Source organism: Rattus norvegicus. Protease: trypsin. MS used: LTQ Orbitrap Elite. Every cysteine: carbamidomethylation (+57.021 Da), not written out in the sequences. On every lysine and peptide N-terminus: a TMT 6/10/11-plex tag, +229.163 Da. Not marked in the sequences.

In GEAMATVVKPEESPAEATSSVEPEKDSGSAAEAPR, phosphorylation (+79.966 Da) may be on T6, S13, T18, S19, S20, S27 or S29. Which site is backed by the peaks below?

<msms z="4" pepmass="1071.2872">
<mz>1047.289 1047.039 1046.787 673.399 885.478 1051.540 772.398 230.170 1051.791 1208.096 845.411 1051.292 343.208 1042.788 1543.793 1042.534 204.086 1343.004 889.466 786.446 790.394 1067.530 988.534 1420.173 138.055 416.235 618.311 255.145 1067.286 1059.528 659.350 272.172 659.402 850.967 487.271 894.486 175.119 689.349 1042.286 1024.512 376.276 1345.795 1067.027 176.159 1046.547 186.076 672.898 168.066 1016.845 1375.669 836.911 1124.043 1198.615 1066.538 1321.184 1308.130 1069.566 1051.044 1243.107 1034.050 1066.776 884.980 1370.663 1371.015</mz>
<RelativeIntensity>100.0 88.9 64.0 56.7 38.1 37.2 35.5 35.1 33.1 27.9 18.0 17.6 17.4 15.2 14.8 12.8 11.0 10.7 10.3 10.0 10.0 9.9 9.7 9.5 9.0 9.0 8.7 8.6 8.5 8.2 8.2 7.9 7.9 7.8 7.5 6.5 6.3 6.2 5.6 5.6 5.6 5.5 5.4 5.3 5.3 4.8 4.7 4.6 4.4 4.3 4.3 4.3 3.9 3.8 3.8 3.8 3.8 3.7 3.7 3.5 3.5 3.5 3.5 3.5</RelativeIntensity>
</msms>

Modification at S13 explains y19 2+ at 1059.528, y20 2+ at 1124.043 and y22 2+ at 1208.096; modification at T18 does not. A modification at S13 accounts for y19 2+ at 1059.528, y20 2+ at 1124.043 and y22 2+ at 1208.096, whereas one at S19 does not. b9 2+ at 673.399, b11 2+ at 786.446 and b7 at 889.466 will fit S13 but will not fit T6. The modified residue is S13: GEAMATVVKPEES(ph)PAEATSSVEPEKDSGSAAEAPR.

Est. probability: 99%
Peak assignments: 175.119 -> y1; 230.170 -> tag ion; 255.145 -> y2-NH3; 272.172 -> y2; 343.208 -> y3; 416.235 -> b2; 487.271 -> b3; 618.311 -> b4; 659.350 -> y11 2+; 673.399 -> b9 2+; 689.349 -> b5; 772.398 -> y13 2+; 786.446 -> b11 2+; 790.394 -> b6; 845.411 -> y9; 850.967 -> b12 2+; 885.478 -> b13-H3PO4 2+; 889.466 -> b7; 988.534 -> b8; 1034.050 -> b16-H3PO4 2+; 1046.787 -> precursor-H3PO4 4+; 1047.039 -> precursor-H3PO4 4+ M+1; 1047.289 -> precursor-H3PO4 4+ M+2; 1059.528 -> y19 2+; 1066.776 -> precursor-H2O 4+; 1067.027 -> precursor-NH3 4+; 1067.286 -> precursor-NH3 4+ M+1; 1067.530 -> precursor-NH3 4+ M+2; 1069.566 -> b17-H3PO4 2+; 1124.043 -> y20 2+; 1208.096 -> y22 2+; 1321.184 -> b22-H3PO4 2+; 1345.795 -> b9; 1420.173 -> y26-H3PO4 2+; 1543.793 -> y13